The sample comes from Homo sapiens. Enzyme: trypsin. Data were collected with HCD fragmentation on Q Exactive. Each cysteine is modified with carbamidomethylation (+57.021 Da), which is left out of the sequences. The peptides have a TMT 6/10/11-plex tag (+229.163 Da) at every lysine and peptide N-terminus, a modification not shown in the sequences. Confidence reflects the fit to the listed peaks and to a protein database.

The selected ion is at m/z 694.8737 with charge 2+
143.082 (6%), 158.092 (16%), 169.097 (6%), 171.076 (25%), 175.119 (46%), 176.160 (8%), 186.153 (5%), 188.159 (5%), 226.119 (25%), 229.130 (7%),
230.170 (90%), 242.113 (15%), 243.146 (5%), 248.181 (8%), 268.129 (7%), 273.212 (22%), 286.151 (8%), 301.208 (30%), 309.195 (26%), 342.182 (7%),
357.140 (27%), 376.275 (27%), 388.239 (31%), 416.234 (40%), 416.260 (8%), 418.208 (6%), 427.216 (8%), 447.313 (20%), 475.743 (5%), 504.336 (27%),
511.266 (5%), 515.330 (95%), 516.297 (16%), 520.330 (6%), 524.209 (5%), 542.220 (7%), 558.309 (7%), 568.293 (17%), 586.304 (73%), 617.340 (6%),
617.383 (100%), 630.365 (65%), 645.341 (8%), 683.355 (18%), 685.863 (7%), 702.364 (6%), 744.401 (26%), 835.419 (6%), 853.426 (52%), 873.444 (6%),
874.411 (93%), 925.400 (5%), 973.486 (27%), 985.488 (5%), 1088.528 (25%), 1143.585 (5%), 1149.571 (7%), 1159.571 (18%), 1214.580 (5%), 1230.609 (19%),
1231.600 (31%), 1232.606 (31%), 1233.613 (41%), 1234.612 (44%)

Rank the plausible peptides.
ASQEGGDVLGAR
Assignment confidence: 90%

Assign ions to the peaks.
y1-NH3 = 158.092, y1 = 175.119, y2-NH3 = 229.130, tag ion = 230.170, a1 = 273.212, y3-NH3 = 286.151, b1 = 301.208, b2 = 388.239, y4 = 416.260, y5 = 515.330, b3 = 516.297, b4 = 645.341, precursor-H2O 2+ = 685.863, b5 = 702.364, y8 = 744.401, y9 = 873.444, b7 = 874.411, b8 = 973.486, y11 = 1088.528, b10 = 1143.585

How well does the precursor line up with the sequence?
Referenced to the computed m/z of 694.8702, the error is +5.0 ppm.

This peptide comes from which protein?
Low density lipoprotein receptor adapter protein 1 (LDLRAP1, Q5SW96), residues 185 to 196.

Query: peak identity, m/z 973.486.
The peak at m/z 973.486 comes from b8, that is, the first 8 residues (ASQEGGDV), charge 1+.

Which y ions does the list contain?
y1, y4, y5, y8, y9 and y11.